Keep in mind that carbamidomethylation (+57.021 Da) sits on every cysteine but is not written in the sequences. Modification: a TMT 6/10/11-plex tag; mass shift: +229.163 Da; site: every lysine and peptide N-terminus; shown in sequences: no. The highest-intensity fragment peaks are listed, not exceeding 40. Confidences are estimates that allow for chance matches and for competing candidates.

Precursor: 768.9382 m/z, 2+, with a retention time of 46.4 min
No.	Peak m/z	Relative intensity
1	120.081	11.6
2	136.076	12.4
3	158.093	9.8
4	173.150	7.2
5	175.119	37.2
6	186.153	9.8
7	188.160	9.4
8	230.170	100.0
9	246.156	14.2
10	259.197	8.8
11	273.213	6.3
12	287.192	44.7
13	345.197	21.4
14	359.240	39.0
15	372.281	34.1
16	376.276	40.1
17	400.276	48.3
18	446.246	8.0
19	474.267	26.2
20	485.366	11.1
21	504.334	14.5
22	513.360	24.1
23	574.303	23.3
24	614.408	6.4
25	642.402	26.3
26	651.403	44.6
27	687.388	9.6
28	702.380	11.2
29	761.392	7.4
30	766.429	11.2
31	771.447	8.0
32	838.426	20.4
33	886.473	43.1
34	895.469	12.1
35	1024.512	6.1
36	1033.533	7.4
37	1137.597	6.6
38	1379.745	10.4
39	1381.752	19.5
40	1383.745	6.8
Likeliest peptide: GLLEEDFQK
P(correct): 0.99
Modified residues: only the fixed ones
Chemical formula: C64[13C]8H115N13[15N]2O21
Precursor mass error: +1.1 ppm
Explained intensity: 62%
Bond coverage: 8 of 8
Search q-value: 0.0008
Order not fixed by the main ion series: none
Ion assignments: 120.081 -> Imm-F, 230.170 -> cleaved tag, 259.197 -> a1, 287.192 -> b1, 372.281 -> a2, 376.276 -> y1, 400.276 -> b2, 485.366 -> a3, 504.334 -> y2, 513.360 -> b3, 614.408 -> a4, 642.402 -> b4, 651.403 -> y3, 766.429 -> y4, 771.447 -> b5, 886.473 -> b6, 895.469 -> y5, 1024.512 -> y6, 1033.533 -> b7, 1137.597 -> y7

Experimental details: Sampled organism(s): Mus musculus. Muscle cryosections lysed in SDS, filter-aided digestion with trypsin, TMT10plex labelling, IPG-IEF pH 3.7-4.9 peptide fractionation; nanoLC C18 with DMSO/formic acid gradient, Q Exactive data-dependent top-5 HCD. Experimental condition: strain: C57BL/6 background; material: tibialis anterior muscle; health: mixed: healthy and Duchenne muscular dystrophy models; time: 80 weeks of age; multiplexed genotypes: wild type, mdx, mdx52 (3 mice each); fraction: IEF fraction 30. Proteins were cut into peptides with trypsin. Fragmentation was carried out by HCD, with Q Exactive as the instrument.